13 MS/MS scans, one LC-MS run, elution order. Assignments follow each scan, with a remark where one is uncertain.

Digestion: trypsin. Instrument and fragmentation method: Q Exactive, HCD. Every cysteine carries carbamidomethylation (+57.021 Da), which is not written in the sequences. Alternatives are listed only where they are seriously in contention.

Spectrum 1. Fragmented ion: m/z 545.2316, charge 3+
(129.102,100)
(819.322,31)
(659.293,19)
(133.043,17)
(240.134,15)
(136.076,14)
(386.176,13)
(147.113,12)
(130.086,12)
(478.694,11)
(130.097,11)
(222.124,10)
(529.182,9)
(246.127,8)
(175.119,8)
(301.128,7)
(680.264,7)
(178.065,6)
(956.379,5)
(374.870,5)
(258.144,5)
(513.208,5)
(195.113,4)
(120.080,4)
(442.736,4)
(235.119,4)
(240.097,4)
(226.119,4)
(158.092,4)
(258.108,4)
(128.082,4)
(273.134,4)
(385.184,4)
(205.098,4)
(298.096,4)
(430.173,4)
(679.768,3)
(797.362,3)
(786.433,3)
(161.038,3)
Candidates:
1) EKQEYHCICGN(-nh3)GR - 0.70
Observed mass: 1632.673 Da
Fragment ions: 133.043 = immonium C(cam); 136.076 = immonium Y; 158.092 = y1-NH3; 175.119 = y1; 240.134 = b2-H2O; 258.144 = b2; 386.176 = y4; 430.173 = internal EYH; 478.694 = y8++; 529.182 = y5-NH3; 659.293 = y6; 679.768 = y11-H2O++; 680.264 = y11-NH3++; 797.362 = b6-H2O; 819.322 = y7; 956.379 = y8

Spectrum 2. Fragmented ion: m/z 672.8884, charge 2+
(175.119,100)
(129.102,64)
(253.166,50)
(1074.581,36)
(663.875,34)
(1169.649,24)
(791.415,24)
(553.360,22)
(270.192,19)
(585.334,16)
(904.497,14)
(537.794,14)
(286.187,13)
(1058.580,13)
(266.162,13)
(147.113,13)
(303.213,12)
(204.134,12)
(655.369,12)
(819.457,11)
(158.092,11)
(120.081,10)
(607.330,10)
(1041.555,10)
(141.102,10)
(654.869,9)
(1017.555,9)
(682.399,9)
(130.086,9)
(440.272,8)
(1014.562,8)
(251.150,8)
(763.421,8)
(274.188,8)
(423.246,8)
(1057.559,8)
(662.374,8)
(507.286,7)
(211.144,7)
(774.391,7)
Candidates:
1) IRGPTHELHKR picked at isotope +1 - 0.99
Mods: none; Calculated monoisotopic mass: 1342.7582 Da; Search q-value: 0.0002; Observed mass: 1343.762 Da (M+1 peak)
Fragment ions: 158.092 = y1-NH3; 175.119 = y1; 251.150 = internal LH; 253.166 = b2-NH3; 266.162 = internal HK; 270.192 = b2; 286.187 = y2-NH3; 303.213 = y2; 423.246 = y3-NH3; 440.272 = y3; 537.794 = y9++; 553.360 = y4; 585.334 = b10++; 607.330 = y10-NH3++; 662.374 = b6; 663.875 = p-NH3++; 682.399 = y5; 763.421 = a7; 774.391 = b7-NH3; 791.415 = b7; 819.457 = y6; 904.497 = b8; 1017.555 = y8; 1041.555 = b9; 1057.559 = y9-NH3; 1074.581 = y9; 1169.649 = b10

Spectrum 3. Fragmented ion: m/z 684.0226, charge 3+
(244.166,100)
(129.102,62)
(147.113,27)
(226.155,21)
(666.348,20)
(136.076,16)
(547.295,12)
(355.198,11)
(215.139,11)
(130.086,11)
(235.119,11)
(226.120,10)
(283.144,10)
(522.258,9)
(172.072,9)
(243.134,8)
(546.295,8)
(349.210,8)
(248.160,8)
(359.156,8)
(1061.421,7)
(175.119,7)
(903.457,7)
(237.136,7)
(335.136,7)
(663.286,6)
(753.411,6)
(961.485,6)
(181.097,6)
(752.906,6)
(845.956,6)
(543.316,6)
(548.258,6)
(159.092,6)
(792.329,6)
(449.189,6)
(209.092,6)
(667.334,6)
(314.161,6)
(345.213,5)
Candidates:
1) KDN(deam)SVHWERPQKPTTPK picked at isotope +1 - 0.90
Mods: deamidation on N3; Calculated monoisotopic mass: 2048.0439 Da; Observed mass: 2049.046 Da (M+1 peak)
Fragment ions: 129.102 = y1-H2O; 130.086 = y1-NH3; 147.113 = y1; 159.092 = immonium W; 226.120 = b2-H2O; 226.155 = y2-H2O; 244.166 = y2; 345.213 = y3; 359.156 = b3; 543.316 = y5; 752.906 = y12++; 753.411 = y12++ iso1; 845.956 = y14++; 903.457 = b15++

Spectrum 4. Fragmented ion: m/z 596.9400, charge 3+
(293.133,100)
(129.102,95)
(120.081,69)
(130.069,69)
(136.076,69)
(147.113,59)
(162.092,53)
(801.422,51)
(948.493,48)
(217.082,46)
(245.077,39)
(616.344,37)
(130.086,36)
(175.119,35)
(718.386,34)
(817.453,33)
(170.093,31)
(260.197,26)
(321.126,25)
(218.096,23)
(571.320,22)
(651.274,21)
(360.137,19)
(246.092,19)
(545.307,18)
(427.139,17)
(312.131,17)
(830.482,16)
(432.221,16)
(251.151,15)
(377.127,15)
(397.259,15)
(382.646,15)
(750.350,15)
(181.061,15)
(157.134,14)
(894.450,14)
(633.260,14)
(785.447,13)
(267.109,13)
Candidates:
1) (+26)-YMCEHQETISSHLK - 0.35
Observed mass: 1787.798 Da
Fragment ions: 129.102 = y1-H2O; 130.086 = y1-NH3; 136.076 = immonium Y; 147.113 = y1; 162.092 = a1; 260.197 = y2; 293.133 = a2; 312.131 = internal SSH; 321.126 = b2; 397.259 = y3; 427.139 = internal CEH; 571.320 = y5; 785.447 = y7

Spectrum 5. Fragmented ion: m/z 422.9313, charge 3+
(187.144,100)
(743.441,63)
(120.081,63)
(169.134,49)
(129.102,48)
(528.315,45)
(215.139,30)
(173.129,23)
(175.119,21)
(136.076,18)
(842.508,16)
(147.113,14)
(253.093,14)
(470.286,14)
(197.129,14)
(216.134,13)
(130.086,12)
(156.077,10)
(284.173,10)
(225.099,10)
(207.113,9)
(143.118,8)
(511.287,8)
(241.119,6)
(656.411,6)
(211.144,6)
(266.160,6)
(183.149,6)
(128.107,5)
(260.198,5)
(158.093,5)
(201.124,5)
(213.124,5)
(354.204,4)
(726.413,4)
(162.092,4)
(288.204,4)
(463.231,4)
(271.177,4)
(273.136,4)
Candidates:
1) TLLPVSKPE(me)IR - 0.90
Mods: methylation on E9; Calculated monoisotopic mass: 1265.7707 Da; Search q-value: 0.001; Observed mass: 1265.772 Da
Fragment ions: 158.093 = y1-NH3; 175.119 = y1; 183.149 = internal LP-CO; 187.144 = a2; 197.129 = b2-H2O; 211.144 = internal LP; 213.124 = internal PE(me)-CO; 215.139 = b2; 216.134 = y3++; 241.119 = internal PE(me); 271.177 = y2-NH3; 288.204 = y2; 354.204 = internal PE(me)I; 470.286 = y8++; 511.287 = y4-NH3; 528.315 = y4; 656.411 = y5; 726.413 = y6-NH3; 743.441 = y6; 842.508 = y7

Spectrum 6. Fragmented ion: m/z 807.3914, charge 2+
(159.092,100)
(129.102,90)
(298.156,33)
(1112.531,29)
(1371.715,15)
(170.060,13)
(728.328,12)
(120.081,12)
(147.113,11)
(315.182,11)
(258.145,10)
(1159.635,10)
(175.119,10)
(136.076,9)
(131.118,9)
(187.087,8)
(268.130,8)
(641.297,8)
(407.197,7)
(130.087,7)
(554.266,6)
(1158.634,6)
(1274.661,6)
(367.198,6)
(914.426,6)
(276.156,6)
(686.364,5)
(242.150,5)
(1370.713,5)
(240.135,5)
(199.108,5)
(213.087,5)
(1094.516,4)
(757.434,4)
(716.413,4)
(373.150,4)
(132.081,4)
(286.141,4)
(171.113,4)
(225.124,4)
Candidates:
1) ADWKPTSVSSFMEK picked at isotope +1 - 0.99
Mods: none; Calculated monoisotopic mass: 1611.7603 Da; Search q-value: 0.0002; Observed mass: 1612.768 Da (M+1 peak)
Fragment ions: 120.081 = immonium F; 129.102 = y1-H2O; 130.087 = y1-NH3; 147.113 = y1; 159.092 = immonium W; 171.113 = internal PT-CO; 199.108 = internal PT; 258.145 = y2-H2O; 268.130 = internal PTS-H2O; 276.156 = y2; 286.141 = internal PTS; 315.182 = internal WK; 373.150 = b3; 407.197 = y3; 554.266 = y4; 641.297 = y5; 728.328 = y6; 914.426 = y8; 1094.516 = y10-H2O; 1112.531 = y10

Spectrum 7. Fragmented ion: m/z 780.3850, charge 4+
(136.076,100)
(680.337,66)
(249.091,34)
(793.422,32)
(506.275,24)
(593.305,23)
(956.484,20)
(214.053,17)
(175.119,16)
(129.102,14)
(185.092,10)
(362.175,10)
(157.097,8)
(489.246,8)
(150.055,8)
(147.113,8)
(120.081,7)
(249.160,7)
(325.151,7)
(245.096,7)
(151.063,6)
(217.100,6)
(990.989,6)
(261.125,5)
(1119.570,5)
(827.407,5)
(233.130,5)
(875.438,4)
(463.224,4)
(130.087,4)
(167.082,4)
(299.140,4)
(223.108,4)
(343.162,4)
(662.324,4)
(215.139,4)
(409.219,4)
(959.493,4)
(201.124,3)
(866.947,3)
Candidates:
1) TM(ox)LTGSSGEPLKHITSPSASYYLSSPYAR picked at isotope +1 - 0.90
Mods: oxidation on M2; Calculated monoisotopic mass: 3116.5125 Da; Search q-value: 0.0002; Observed mass: 3117.511 Da (M+1 peak)
Fragment ions: 136.076 = immonium Y; 175.119 = y1; 185.092 = b2-CH4SO; 201.124 = internal LS; 215.139 = internal LT; 233.130 = internal M(ox)L-CO; 249.091 = b2; 261.125 = internal M(ox)L; 343.162 = internal SPSA; 362.175 = b3; 409.219 = y3; 463.224 = b4; 489.246 = y4-NH3; 506.275 = y4; 593.305 = y5; 662.324 = y6-H2O; 680.337 = y6; 793.422 = y7; 956.484 = y8; 990.989 = b20-H2O++

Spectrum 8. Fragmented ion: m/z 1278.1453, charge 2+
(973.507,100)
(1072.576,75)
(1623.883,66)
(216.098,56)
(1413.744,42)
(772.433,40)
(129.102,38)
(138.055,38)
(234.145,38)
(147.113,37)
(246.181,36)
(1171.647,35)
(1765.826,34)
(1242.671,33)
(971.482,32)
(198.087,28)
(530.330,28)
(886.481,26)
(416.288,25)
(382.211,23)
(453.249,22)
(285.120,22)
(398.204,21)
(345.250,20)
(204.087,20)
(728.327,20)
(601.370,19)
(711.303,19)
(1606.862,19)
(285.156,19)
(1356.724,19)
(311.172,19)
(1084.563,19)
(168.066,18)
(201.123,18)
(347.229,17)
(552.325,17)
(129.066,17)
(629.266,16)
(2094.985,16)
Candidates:
1) VREEGTGLELTGYGSSEITNNLSK picked at isotope +1 - 0.85
Mods: none; Calculated monoisotopic mass: 2553.2558 Da; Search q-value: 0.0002; Observed mass: 2554.276 Da (M+1 peak)
Fragment ions: 129.102 = y1-H2O; 147.113 = y1; 234.145 = y2; 347.229 = y3; 971.482 = b9; 1084.563 = b10; 1765.826 = b17

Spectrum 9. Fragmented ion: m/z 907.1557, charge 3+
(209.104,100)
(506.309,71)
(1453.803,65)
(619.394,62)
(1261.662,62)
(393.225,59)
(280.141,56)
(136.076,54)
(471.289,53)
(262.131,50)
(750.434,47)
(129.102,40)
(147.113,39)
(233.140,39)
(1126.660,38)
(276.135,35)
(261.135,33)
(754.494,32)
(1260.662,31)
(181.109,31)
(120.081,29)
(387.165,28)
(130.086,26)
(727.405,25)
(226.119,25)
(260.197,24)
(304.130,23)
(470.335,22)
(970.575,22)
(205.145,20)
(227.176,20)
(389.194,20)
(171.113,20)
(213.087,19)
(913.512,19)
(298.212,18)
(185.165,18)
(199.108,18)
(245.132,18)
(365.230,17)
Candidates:
1) HAAILIMLTDGEPTEGVTDRPQILK picked at isotope +1 - 0.99
Mods: none; Calculated monoisotopic mass: 2717.4422 Da; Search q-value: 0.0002; Observed mass: 2718.445 Da (M+1 peak)
Fragment ions: 129.102 = y1-H2O; 130.086 = y1-NH3; 147.113 = y1; 171.113 = internal PT-CO; 181.109 = a2; 199.108 = internal PT; 209.104 = b2; 226.119 = internal PQ; 227.176 = internal IL; 245.132 = internal IM; 260.197 = y2; 262.131 = b3-H2O; 280.141 = b3; 298.212 = internal AIL; 365.230 = a4; 393.225 = b4; 506.309 = b5; 619.394 = b6; 727.405 = y13++; 750.434 = b7; 754.494 = y6; 970.575 = y8; 1126.660 = y10; 1453.803 = y13

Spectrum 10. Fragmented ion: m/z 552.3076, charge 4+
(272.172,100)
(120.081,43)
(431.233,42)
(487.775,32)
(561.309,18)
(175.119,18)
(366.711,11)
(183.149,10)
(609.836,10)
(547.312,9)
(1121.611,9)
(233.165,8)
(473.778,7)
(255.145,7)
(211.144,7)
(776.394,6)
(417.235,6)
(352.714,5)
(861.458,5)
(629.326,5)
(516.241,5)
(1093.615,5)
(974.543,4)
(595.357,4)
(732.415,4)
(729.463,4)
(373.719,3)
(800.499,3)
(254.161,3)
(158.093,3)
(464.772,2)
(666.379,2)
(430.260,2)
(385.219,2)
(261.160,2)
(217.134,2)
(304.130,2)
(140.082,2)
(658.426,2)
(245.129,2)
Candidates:
1) DLRPLHELPVSYIQDPRR picked at isotope +2 - 0.90
Mods: none; Calculated monoisotopic mass: 2203.1862 Da; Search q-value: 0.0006; Observed mass: 2205.201 Da (M+2 peak)
Fragment ions: 158.093 = y1-NH3; 175.119 = y1; 366.711 = b6++; 385.219 = b3; 431.233 = b7++; 487.775 = b8++; 595.357 = b5; 732.415 = b6; 861.458 = b7; 974.543 = b8

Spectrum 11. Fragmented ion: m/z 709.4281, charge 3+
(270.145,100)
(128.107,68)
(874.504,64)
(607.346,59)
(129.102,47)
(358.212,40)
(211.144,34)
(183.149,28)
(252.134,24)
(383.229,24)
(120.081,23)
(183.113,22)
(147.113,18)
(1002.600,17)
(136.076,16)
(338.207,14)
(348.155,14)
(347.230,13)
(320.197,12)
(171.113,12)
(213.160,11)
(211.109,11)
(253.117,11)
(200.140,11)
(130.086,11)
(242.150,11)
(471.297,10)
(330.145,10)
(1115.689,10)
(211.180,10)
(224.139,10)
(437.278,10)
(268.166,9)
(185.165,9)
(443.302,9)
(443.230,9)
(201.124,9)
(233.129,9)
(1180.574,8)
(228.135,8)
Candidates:
1) (ac)-LNLVATPLFLKPGIPYSIK - 0.35
Observed mass: 2125.262 Da
Fragment ions: 120.081 = immonium F; 128.107 = a1; 129.102 = y1-H2O; 130.086 = y1-NH3; 136.076 = immonium Y; 147.113 = y1; 171.113 = internal VA; 183.113 = internal SI-H2O; 183.149 = internal PL-CO; 185.165 = internal LV-CO; 200.140 = internal NL-CO; 201.124 = internal SI; 211.144 = internal PL; 213.160 = internal LV; 228.135 = internal NL; 242.150 = a2; 252.134 = b2-H2O; 253.117 = b2-NH3; 268.166 = internal PGI; 270.145 = b2; 330.145 = internal PYS-H2O; 347.230 = y3; 348.155 = internal PYS; 358.212 = internal PLF; 383.229 = b3; 471.297 = internal PLFL; 607.346 = y5; 874.504 = y8; 1002.600 = y9; 1115.689 = y10

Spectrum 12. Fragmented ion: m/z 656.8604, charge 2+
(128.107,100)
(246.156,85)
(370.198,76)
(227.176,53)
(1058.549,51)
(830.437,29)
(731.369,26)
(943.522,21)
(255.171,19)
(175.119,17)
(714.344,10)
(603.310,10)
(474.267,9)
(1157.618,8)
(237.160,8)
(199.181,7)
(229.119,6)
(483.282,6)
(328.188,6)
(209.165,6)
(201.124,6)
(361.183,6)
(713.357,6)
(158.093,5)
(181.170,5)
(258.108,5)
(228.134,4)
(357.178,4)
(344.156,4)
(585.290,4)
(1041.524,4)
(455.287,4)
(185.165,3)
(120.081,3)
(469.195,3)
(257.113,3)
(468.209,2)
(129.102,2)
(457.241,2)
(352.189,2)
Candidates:
1) (ac)-IVDLVQELDAR - 0.80
Observed mass: 1311.706 Da
Fragment ions: 128.107 = a1; 158.093 = y1-NH3; 175.119 = y1; 201.124 = internal DL-CO; 227.176 = a2; 228.134 = internal VQ; 229.119 = internal DL; 237.160 = b2-H2O; 246.156 = y2; 255.171 = b2; 258.108 = internal QE; 328.188 = internal VDL; 344.156 = y3-NH3; 352.189 = b3-H2O; 357.178 = internal VQE; 361.183 = y3; 370.198 = b3; 455.287 = a4; 457.241 = y4-NH3; 474.267 = y4; 483.282 = b4; 603.310 = y5; 713.357 = y6-H2O; 714.344 = y6-NH3; 731.369 = y6; 830.437 = y7; 943.522 = y8; 1041.524 = y9-NH3; 1058.549 = y9; 1157.618 = y10

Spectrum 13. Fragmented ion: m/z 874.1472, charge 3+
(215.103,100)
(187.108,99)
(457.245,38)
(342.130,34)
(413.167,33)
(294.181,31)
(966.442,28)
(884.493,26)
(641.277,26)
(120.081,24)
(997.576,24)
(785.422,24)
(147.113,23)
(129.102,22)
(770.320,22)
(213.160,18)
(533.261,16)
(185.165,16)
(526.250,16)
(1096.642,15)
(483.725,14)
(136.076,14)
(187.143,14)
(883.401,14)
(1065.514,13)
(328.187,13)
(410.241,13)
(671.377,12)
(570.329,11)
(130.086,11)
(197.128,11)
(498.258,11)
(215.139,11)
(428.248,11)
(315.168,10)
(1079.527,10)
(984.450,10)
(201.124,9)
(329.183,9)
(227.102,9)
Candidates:
1) DVLPEDAIDELTVLVLVNTIYFK picked at isotope +1 - 0.99
Mods: none; Calculated monoisotopic mass: 2618.4095 Da; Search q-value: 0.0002; Observed mass: 2619.420 Da (M+1 peak)
Fragment ions: 120.081 = immonium F; 129.102 = y1-H2O; 130.086 = y1-NH3; 136.076 = immonium Y; 147.113 = y1; 185.165 = internal VL-CO; 187.108 = a2; 187.143 = internal LT-CO; 197.128 = internal LT-H2O; 201.124 = internal TV; 213.160 = internal VL; 215.103 = b2; 215.139 = internal LT; 227.102 = internal PE; 294.181 = y2; 315.168 = internal VNT; 328.187 = b3; 329.183 = internal NTI; 342.130 = internal PED; 413.167 = internal PEDA; 428.248 = internal LVNT; 457.245 = y3; 526.250 = internal PEDAI; 570.329 = y4; 641.277 = internal PEDAID; 671.377 = y5; 785.422 = y6; 884.493 = y7; 997.576 = y8; 1096.642 = y9